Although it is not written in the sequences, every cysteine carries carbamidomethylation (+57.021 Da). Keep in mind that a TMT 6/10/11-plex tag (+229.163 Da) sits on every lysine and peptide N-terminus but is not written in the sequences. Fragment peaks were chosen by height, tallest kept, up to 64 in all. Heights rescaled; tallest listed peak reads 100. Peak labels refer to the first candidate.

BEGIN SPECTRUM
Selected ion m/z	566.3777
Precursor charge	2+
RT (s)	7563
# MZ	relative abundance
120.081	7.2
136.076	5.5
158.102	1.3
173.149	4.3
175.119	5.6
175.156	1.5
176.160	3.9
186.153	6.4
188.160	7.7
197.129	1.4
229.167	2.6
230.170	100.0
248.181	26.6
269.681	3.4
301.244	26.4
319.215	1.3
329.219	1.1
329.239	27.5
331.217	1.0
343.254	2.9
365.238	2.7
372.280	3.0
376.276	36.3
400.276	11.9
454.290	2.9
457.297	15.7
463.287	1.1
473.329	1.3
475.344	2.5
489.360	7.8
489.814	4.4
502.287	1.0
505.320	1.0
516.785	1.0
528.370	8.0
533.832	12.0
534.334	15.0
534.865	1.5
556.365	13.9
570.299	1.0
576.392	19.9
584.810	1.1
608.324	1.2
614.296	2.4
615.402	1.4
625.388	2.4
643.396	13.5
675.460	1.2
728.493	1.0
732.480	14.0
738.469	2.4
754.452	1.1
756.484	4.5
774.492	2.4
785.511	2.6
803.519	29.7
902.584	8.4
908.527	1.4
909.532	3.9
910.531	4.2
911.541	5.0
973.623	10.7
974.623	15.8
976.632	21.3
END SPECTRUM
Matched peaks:
y1+	376.28
y2+	489.36
y3+	576.39
y4+	675.46
y5+	732.48
y6+	803.52
b1+	329.24
b2+	400.28
b3+	457.30
b4+	556.37
b5+	643.40
b6+	756.48
y6-H2O+	785.51
b5-H2O+	625.39
b6-H2O+	738.47
a1+	301.24
a2+	372.28
a4+	528.37
a5+	615.40
intact tag	230.17
Peptide candidates:
  VAGVSLK	45%
  VAGSVLK	25%
  something else	30%
The peaks leave doubt about the order of one residue pair.
Measured neutral mass: 1130.741 Da

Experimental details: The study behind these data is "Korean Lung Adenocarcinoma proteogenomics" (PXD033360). Taxon: Homo sapiens. The peptides result from digestion with trypsin. Acquired on Q Exactive with HCD.